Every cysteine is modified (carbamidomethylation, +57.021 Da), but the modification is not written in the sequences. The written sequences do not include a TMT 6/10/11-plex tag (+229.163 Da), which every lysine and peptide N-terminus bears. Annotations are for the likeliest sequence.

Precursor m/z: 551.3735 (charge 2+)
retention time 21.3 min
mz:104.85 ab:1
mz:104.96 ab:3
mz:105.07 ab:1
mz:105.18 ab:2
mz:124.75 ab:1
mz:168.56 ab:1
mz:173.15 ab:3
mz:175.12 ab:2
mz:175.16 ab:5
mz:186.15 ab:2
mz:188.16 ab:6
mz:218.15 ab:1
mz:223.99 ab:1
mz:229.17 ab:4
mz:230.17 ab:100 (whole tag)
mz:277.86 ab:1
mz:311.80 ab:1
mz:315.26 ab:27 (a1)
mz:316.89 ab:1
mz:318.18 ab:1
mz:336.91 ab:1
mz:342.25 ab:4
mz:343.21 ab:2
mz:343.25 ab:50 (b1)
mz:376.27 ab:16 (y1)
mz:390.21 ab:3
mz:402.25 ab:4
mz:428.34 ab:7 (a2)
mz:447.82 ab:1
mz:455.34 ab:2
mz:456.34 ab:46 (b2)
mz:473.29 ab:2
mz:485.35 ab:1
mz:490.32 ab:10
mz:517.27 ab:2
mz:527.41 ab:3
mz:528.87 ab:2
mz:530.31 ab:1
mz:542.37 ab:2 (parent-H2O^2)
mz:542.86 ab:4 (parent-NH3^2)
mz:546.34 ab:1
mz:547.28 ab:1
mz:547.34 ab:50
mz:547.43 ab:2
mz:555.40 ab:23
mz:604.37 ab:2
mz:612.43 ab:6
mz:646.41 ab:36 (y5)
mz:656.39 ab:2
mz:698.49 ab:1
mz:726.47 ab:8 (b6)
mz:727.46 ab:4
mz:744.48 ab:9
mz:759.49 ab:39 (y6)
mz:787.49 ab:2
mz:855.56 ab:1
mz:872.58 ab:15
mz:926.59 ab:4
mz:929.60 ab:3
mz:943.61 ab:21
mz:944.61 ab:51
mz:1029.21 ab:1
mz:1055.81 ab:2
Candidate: LLAAGAK (0.50)
Neutral mass: 1100.732 Da

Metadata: The sample under study is from Gallus gallus. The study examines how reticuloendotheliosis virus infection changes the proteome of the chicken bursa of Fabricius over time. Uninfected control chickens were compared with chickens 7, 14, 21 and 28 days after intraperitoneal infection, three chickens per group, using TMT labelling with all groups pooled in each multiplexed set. Recorded for this sample: strain: specific-pathogen-free chicken; material: bursa of Fabricius; fraction: 5. Protease for the digest: trypsin. How were the spectra acquired? On Q Exactive Plus, using HCD.